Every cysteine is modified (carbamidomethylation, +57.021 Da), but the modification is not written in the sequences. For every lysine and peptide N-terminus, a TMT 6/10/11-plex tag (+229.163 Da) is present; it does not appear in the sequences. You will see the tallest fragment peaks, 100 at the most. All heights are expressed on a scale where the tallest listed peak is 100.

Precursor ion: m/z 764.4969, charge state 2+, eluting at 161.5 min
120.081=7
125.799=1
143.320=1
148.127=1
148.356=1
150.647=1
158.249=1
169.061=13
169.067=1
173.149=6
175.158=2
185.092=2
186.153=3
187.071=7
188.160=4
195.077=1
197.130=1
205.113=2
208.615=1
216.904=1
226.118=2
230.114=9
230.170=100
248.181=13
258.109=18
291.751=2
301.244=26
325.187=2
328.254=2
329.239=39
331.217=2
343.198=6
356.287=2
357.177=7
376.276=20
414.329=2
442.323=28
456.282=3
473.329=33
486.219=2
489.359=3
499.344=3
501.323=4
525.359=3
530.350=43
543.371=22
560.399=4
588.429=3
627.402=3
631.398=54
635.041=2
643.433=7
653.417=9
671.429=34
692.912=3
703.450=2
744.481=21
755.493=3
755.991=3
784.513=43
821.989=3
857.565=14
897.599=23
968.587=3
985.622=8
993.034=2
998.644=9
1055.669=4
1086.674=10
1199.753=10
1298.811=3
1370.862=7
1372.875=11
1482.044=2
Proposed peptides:
1) VLTQLITGPK: 0.99
PTMs: only the fixed ones
Calculated mass: 1526.9802 Da
Precursor mass error: -0.6 ppm
Neutral mass: 1526.979 Da
Order not shown by the fragments: none
Fragment annotation: internal TQ = 230.114, intact tag = 230.170, a1 = 301.244, internal LTQ-H2O = 325.187, b1 = 329.239, internal LTQ = 343.198, y1 = 376.276, a2 = 414.329, b2 = 442.323, internal LTQL = 456.282, y2 = 473.329, b3-H2O = 525.359, y3 = 530.350, b3 = 543.371, y4 = 631.398, a4 = 643.433, b4-H2O = 653.417, b4 = 671.429, y5 = 744.481, prec-H2O^2 = 755.493, prec-NH3^2 = 755.991, b5 = 784.513, y6 = 857.565, b6 = 897.599, y7 = 985.622, b7 = 998.644, b8 = 1055.669, y8 = 1086.674, y9 = 1199.753

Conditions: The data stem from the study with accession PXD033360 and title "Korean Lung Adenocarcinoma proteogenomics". Sample origin: Homo sapiens. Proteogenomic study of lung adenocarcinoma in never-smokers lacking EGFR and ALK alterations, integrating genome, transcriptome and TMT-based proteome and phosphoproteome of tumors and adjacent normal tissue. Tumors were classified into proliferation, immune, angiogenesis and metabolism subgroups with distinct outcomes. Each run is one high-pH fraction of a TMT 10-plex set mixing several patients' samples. Experimental condition: material: lung tissue; clinical group: never-smoker lung adenocarcinoma without EGFR or ALK alteration; extract: tryptic peptides, high-pH reversed-phase fraction, global proteome; fraction: 11. The proteins were cleaved with trypsin. Spectra were recorded on Q Exactive using HCD fragmentation.